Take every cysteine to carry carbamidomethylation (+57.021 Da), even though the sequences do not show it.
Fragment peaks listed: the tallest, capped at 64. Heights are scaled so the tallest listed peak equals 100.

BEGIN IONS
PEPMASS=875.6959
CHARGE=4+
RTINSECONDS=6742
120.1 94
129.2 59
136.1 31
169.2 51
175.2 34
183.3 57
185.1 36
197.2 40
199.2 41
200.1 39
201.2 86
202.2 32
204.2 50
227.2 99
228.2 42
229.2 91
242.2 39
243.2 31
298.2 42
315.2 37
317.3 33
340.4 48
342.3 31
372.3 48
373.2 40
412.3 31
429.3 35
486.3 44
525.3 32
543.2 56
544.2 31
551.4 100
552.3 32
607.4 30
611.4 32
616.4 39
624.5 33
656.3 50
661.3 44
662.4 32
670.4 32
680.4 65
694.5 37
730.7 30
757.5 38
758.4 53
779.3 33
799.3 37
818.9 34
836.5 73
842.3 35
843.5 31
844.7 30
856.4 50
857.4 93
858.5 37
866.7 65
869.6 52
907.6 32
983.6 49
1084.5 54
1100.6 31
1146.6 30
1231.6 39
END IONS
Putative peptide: LDLSNIADTEEDRDTLLQLLFTM[Oxidation]GVEPHIGK
Conf.: 99%
Mass error: -0.2 ppm
Matched intensity: 33%
Backbone bonds with an ion: 12 of 30
Order not shown by the fragments: L1-D2, N5-L20, P27-H28, G30-K31
Matched peaks: imm(F) at 120.1 | y1-H2O at 129.2 | a2 at 201.2 | y2 at 204.2 | b2 at 229.2 | y3 at 317.3 | b3 at 342.3 | b4 at 429.3 | b5-H2O at 525.3 | y5 at 551.4 | y5 isotope at 552.3 | y6 at 680.4 | y7 at 779.3 | y8 at 836.5 | y9 at 983.6 | y10 at 1084.5 | y11 at 1231.6

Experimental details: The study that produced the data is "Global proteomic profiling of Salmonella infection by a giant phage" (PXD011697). Organism: Salmonella phage SPN3US. Experimental condition: material: cells; medium: M9CA medium with glucose. The digesting enzyme was trypsin. Recorded on Orbitrap Fusion Lumos. Fragment tolerance: 0.5 m/z.